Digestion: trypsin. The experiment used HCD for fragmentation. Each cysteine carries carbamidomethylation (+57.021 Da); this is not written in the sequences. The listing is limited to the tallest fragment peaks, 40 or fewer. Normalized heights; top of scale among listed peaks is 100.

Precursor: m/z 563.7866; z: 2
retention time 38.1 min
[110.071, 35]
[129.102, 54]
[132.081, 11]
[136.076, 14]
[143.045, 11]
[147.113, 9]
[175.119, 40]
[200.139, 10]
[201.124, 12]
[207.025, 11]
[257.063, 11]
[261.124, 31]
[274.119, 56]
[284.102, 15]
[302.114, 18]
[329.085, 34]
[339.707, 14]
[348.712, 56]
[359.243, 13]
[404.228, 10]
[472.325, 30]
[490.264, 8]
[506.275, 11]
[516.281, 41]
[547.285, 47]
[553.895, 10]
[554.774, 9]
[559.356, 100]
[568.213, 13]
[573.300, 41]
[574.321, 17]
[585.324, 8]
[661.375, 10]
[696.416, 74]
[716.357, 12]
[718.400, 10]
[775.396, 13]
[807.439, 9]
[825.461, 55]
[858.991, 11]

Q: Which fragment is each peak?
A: 175.119 is y(1), 359.243 is y(3), 472.325 is y(4), 559.356 is y(5), 696.416 is y(6), 348.712 is y(6)++, 825.461 is y(7), 506.275 is y(8)++, 302.114 is b(2), 568.213 is b(4), 339.707 is y(6)-H2O++, 404.228 is y(7)-H2O++, 284.102 is b(2)-H2O, 274.119 is a(2), 201.124 is int SI, 110.071 is imm(H)

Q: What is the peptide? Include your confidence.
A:
1. DWEHSIALR (0.99)

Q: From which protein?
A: Scavenger receptor class A member 5 (SCARA5, Q6ZMJ2), residues 291 to 299.

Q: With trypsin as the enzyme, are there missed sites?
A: Zero.

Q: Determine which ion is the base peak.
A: m/z: 559.356 | Ion: y(5) | Description: the last 5 residues (SIALR), charge 1+